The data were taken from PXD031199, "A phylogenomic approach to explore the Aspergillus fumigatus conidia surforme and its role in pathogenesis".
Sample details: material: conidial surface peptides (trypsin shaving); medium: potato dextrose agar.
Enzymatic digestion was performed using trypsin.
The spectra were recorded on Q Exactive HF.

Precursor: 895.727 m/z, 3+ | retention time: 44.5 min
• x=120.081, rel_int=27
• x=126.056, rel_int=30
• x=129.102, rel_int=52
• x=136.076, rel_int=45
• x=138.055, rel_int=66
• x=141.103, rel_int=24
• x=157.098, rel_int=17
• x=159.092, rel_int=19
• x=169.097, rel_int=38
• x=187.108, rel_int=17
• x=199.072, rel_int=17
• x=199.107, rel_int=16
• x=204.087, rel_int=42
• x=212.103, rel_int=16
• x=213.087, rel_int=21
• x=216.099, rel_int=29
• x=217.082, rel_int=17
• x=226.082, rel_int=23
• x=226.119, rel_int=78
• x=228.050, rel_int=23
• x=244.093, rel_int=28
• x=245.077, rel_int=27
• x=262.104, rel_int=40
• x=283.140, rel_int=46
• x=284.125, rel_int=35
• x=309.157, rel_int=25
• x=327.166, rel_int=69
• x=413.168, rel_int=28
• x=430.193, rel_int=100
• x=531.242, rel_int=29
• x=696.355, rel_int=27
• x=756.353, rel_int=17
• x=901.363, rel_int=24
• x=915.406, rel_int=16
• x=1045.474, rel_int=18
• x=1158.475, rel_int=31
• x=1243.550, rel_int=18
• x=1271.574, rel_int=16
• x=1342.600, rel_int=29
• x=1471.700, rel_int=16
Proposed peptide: AWDDERAAENLAQNESEPQTPANE
Confidence in the match: probable
Modified residues: none; Elemental formula: C110H165N33O46; Backbone bonds with an ion: 8 of 23; Peptide ends: one end was not made by the enzyme
Fragment assignments:
• x=120.081, rel_int=27, assignment=none
• x=126.056, rel_int=30, assignment=none
• x=129.102, rel_int=52, assignment=none
• x=136.076, rel_int=45, assignment=none
• x=138.055, rel_int=66, assignment=none
• x=141.103, rel_int=24, assignment=none
• x=157.098, rel_int=17, assignment=none
• x=159.092, rel_int=19, assignment=imm(W)
• x=169.097, rel_int=38, assignment=none
• x=187.108, rel_int=17, assignment=none
• x=199.072, rel_int=17, assignment=none
• x=199.107, rel_int=16, assignment=none
• x=204.087, rel_int=42, assignment=none
• x=212.103, rel_int=16, assignment=none
• x=213.087, rel_int=21, assignment=none
• x=216.099, rel_int=29, assignment=none
• x=217.082, rel_int=17, assignment=none
• x=226.082, rel_int=23, assignment=none
• x=226.119, rel_int=78, assignment=none
• x=228.050, rel_int=23, assignment=none
• x=244.093, rel_int=28, assignment=y2-H2O
• x=245.077, rel_int=27, assignment=y2-NH3
• x=262.104, rel_int=40, assignment=y2
• x=283.140, rel_int=46, assignment=PAN internal
• x=284.125, rel_int=35, assignment=none
• x=309.157, rel_int=25, assignment=PQT-H2O internal
• x=327.166, rel_int=69, assignment=PQT internal
• x=413.168, rel_int=28, assignment=y4-NH3
• x=430.193, rel_int=100, assignment=y4
• x=531.242, rel_int=29, assignment=y5
• x=696.355, rel_int=27, assignment=none
• x=756.353, rel_int=17, assignment=y7
• x=901.363, rel_int=24, assignment=none
• x=915.406, rel_int=16, assignment=b8
• x=1045.474, rel_int=18, assignment=none
• x=1158.475, rel_int=31, assignment=b10
• x=1243.550, rel_int=18, assignment=none
• x=1271.574, rel_int=16, assignment=b11
• x=1342.600, rel_int=29, assignment=b12
• x=1471.700, rel_int=16, assignment=none